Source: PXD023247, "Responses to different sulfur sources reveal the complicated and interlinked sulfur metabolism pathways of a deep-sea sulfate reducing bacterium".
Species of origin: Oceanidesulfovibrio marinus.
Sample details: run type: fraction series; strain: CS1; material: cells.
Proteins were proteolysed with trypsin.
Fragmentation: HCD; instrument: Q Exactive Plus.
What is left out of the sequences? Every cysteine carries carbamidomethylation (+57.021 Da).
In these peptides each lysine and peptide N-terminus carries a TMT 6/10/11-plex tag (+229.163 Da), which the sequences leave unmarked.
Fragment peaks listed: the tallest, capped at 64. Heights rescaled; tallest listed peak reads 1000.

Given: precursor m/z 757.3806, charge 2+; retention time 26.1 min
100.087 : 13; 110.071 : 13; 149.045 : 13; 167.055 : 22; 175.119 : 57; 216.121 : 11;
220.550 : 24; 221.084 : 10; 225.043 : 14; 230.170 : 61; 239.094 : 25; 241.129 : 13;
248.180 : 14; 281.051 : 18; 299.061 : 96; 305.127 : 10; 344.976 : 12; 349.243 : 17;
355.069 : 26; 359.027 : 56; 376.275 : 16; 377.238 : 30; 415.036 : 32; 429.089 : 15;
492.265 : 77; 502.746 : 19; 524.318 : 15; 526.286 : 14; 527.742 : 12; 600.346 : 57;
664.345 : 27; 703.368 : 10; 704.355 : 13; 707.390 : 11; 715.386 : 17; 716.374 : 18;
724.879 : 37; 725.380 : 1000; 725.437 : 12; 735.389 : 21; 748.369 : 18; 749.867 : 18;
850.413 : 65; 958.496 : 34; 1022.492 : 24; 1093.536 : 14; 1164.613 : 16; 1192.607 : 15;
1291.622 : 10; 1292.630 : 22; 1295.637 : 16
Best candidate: FDSGVDTAAVM(+15.99)R (99%)
Elemental formula: C61[13C]4H105N16[15N]O22S
Calculated monoisotopic mass: 1512.7445 Da
Share of listed intensity explained: 70%
Neutral mass: 1512.747 Da
Fragment assignments:
y1	175.12
cleaved tag	230.17
y2-17	305.13
a1	349.24
b1	377.24
b2	492.27
y10-18(2+)	502.75
y6-64	600.35
y6	664.35
a5	707.39
precursor-64(2+)	725.38
b5	735.39
precursor-18(2+)	748.37
b6	850.41
y10-64	958.50
b8	1022.49
b9	1093.54
a10	1164.61
b10	1192.61